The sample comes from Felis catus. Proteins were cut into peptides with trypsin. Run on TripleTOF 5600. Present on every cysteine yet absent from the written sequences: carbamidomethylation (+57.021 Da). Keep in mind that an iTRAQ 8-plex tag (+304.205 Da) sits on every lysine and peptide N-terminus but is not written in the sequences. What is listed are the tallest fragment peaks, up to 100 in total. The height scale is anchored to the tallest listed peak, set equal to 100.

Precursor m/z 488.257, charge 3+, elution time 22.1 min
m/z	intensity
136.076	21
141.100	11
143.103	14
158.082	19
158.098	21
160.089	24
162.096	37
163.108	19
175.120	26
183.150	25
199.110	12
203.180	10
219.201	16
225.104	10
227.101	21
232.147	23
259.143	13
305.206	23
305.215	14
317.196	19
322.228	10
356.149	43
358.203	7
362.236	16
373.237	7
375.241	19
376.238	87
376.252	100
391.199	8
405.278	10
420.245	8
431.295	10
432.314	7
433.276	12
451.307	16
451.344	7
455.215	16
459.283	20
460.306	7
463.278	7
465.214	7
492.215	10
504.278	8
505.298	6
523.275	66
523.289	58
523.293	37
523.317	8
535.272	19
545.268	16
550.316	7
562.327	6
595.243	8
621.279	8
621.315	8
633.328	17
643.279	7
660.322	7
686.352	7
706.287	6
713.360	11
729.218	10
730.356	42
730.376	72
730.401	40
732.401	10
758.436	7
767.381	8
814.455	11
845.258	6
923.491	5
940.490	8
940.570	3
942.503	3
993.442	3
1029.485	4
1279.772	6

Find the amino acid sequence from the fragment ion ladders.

Neutral mass 1461.749 Da (precursor m/z 488.257, 3+).

y series, read from the C-terminus, beginning at water plus a proton (19.018):
y1 175.120: +156.102 = R
y3 375.241: +200.121 = a gap that could be L/I + S, or T + V
y4 504.278: +129.037 = E
y5 633.328: +129.050 = E
y6 730.376: +97.048 = P
Between the last y ion and the whole peptide (MH+): 732.38 = an open gap

Start at 1.007 (a proton) and follow the b series from the N-terminus:
b1 376.252: +375.245 = A with the terminal +304.21
b2 523.289: +147.037 = M(+15.99)

From b 523.289, y 730.376 and the neutral mass: 210.10 = an open gap

Together the steps give AM[Oxidation]{210.10}PEE{200.121}R, with each open stretch written as its mass.

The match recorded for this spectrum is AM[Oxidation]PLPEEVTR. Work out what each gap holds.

- PL: calculated 210.137, observed 210.10
- VT: calculated 200.116, observed 200.121
Its calculated mass is 1461.780 Da, and the precursor gives 1461.749.

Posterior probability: 0.99
Peak identities:
376.252,b1
730.376,y6
523.289,b2
356.149,internal-PEE
175.120,y1
535.272,y9-H2O(2+)
375.241,y3
633.328,y5
455.215,internal-PEEV
305.215,tag ion
259.143,y2-NH3
713.360,y6-NH3
504.278,y4
923.491,y8-NH3